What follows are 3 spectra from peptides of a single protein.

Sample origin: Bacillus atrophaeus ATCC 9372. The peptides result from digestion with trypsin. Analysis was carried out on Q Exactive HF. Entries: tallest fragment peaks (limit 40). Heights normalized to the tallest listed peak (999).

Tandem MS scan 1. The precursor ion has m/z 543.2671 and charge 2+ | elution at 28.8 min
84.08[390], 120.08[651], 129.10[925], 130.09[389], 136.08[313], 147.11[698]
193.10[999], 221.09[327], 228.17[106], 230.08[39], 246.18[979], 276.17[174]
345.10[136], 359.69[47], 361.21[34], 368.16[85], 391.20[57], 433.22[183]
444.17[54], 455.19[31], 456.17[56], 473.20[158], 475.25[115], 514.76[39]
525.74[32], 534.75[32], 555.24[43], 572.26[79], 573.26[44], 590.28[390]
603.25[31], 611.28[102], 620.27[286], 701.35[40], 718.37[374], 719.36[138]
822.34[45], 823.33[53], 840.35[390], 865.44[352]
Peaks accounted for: imm. K-17 84.08 | imm. F 120.08 | y1-18 129.10 | y1-17 130.09 | imm. Y 136.08 | y1 147.11 | a2 193.10 | b2 221.09 | y2-18 228.17 | int(DN) 230.08 | y2 246.18 | int(FK) 276.17 | int(DND) 345.10 | y6^2 359.69 | y3 361.21 | b3 368.16 | int(FKD) 391.20 | y7^2 433.22 | int(DNDV) 444.17 | int(KDND) 473.20 | y4 475.25 | y8^2 514.76 | prec-17^2 534.75 | y5-18 572.26 | y5 590.28 | b5 611.28 | y6-17 701.35 | y6 718.37 | b7-18 822.34 | b7-17 823.33 | b7 840.35 | y7 865.44
Best hit: GYFKDNDVK
Confidence: 99%
Not ruled out: nothing close

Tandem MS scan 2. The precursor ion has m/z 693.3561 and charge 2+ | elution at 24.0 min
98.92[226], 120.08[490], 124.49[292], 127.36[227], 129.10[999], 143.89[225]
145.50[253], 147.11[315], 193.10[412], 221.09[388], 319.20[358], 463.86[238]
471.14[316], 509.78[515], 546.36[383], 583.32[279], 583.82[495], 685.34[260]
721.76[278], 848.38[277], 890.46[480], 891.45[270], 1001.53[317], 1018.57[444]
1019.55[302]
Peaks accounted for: imm. F 120.08 | y1-18 129.10 | y1 147.11 | a2 193.10 | b2 221.09 | y3 319.20 | y9^2 509.78 | y5 546.36 | y10^2 583.32 | y8 890.46 | y9-17 1001.53 | y9 1018.57
Best hit: GYFKDNDVKTAK
Confidence: 99%
Not ruled out: nothing close

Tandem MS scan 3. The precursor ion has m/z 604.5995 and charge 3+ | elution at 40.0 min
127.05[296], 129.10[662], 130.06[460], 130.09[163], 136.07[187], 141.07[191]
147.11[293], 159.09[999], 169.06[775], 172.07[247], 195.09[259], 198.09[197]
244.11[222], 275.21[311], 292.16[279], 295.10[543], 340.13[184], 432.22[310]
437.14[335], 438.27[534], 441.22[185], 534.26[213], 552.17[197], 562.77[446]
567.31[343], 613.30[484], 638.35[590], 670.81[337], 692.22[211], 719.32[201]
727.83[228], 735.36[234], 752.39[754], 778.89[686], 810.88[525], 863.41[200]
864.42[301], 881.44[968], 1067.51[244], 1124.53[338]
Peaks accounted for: y1-18 129.10 | y1-17 130.09 | imm. Y 136.07 | y1 147.11 | imm. W 159.09 | b2-18 169.06 | int(GN) 172.07 | int(GW) 244.11 | y2 275.21 | int(YK) 292.16 | b4-18 340.13 | y7-18^2 432.22 | y3 438.27 | y7^2 441.22 | y8^2 534.26 | y9^2 562.77 | y4 567.31 | y10^2 613.30 | y5 638.35 | y11^2 670.81 | y12-17^2 719.32 | y12^2 727.83 | y6-17 735.36 | y6 752.39 | y7-18 863.41 | y7-17 864.42 | y7 881.44 | y8 1067.51 | y9 1124.53
Best hit: EGGNNDTGWENAEYKK
Confidence: 99%
Not ruled out: nothing close

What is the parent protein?
Oligopeptide ABC transporter (Binding lipoprotein) (BATR1942_03350, A0ABM5LUU7).

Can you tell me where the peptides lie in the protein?
GYFKDNDVK (359-367), GYFKDNDVKTAK (359-370), EGGNNDTGWENAEYKK (464-479).

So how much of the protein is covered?
28 out of 545 residues (5%).